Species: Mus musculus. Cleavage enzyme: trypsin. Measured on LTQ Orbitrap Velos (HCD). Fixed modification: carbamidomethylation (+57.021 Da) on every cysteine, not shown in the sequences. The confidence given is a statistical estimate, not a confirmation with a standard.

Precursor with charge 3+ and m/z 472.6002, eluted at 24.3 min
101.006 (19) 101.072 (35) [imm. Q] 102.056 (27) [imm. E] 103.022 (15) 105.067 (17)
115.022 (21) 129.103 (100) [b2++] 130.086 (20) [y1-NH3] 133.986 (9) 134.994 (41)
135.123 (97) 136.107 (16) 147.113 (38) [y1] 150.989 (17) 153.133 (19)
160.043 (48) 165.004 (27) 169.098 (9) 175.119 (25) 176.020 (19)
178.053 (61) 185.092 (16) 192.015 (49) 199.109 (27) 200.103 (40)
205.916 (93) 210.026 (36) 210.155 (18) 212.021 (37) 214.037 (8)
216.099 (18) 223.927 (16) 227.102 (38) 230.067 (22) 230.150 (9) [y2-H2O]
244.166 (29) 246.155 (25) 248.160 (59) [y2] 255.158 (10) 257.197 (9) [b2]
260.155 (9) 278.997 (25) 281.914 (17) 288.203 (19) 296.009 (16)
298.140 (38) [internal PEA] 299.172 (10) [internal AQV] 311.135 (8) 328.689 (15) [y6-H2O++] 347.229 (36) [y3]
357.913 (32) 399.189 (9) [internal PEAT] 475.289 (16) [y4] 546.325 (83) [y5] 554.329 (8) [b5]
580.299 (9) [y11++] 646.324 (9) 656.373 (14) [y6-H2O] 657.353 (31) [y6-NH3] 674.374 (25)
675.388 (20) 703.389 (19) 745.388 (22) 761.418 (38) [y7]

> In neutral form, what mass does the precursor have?
The expression (m/z − 1.00728) × 3 evaluates to 1414.779 Da.

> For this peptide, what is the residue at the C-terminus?
K, that is, lysine.

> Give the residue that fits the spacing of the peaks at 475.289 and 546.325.
Gap: 71.036 | Match: alanine (A) | Residue mass: 71.037

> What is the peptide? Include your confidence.
KKPEATSQAQVTK 99%

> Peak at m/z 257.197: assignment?
Identity of m/z 257.197: b2 - the first 2 residues (KK), charge 1+.

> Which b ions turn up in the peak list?
b2 and b5.